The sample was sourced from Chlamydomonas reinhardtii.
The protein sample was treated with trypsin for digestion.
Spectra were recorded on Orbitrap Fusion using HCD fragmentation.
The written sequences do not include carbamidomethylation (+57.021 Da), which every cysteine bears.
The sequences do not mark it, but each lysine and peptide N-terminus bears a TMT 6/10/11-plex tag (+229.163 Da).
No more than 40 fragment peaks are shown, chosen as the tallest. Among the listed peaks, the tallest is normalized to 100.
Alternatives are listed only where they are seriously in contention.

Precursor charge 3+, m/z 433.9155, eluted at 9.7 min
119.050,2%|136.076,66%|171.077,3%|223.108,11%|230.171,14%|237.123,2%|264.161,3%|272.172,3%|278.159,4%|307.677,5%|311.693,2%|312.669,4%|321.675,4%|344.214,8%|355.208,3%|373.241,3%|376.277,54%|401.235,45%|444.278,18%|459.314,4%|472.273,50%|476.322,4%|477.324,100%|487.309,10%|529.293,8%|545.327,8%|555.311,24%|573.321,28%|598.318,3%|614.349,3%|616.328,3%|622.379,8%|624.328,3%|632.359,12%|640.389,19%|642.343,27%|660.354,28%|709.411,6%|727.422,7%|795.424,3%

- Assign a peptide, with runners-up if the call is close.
  NGATSYTK
Certainty: 0.99

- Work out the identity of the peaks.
  y1 376.277 | y2 477.324 | y3 640.389 | y4 727.422 | b1 344.214 | b2 401.235 | b3 472.273 | b4 573.321 | b5 660.354 | y2-H2O 459.314 | y3-H2O 622.379 | y3-H2O²⁺ 311.693 | y4-H2O 709.411 | y4-H2O²⁺ 355.208 | b4-H2O 555.311 | b5-H2O 642.343 | a2 373.241 | a3 444.278 | a4 545.327 | a5 632.359 | immonium Y 136.076 | tag ion 230.171

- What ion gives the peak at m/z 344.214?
  At m/z 344.214 the ion is b1, which denotes the first residue (N), charge 1+.

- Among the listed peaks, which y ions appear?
  y1, y2, y3 and y4.

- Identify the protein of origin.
  Uncharacterized protein (CHLRE_09g392867v5, A0A2K3DCH9), residues 67 to 74 (shared; other genes: 1).

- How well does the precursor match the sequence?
  m/z (calc) = 433.9151; error = +0.8 ppm.